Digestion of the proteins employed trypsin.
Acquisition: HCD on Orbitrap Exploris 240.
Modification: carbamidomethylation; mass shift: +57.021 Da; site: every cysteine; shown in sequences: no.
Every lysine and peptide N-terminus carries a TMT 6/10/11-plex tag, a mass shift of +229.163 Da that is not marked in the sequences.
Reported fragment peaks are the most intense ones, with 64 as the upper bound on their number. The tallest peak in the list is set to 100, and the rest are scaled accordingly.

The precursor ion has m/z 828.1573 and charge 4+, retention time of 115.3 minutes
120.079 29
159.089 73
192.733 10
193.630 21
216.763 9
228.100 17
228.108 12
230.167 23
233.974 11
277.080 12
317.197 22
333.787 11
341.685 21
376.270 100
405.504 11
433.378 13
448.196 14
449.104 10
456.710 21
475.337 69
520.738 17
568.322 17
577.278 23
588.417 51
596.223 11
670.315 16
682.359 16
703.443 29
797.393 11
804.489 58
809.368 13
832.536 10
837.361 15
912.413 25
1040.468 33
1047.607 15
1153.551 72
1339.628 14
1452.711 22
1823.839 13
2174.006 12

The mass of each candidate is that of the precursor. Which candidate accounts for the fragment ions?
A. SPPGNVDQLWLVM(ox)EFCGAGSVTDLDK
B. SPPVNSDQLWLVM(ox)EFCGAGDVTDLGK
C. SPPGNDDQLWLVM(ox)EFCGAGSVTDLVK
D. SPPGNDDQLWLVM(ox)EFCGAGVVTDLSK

Chosen: C (SPPGNDDQLWLVM(ox)EFCGAGSVTDLVK). Per candidate, the matched b and y ions number 4 for A, 2 for B, 15 for C and 11 for D.

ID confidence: 99%
Identified fragments: 376.270 y_1 +K, 475.337 y_2 +V, 588.417 y_3 +L, 703.443 y_4 +D, 804.489 y_5 +T, 1047.607 y_8 +GSV, 317.197 b_1 +S, 568.322 b_4 +PPG, 682.359 b_5 +N, 797.393 b_6 +D, 912.413 b_7 +D, 1040.468 b_8 +Q, 1153.551 b_9 +L, 1339.628 b_10 +W, 1452.711 b_11 +L, 277.080 internal M(ox)E, 596.223 internal PPGNDD, 120.079 imm(F), 159.089 imm(W), 230.167 whole tag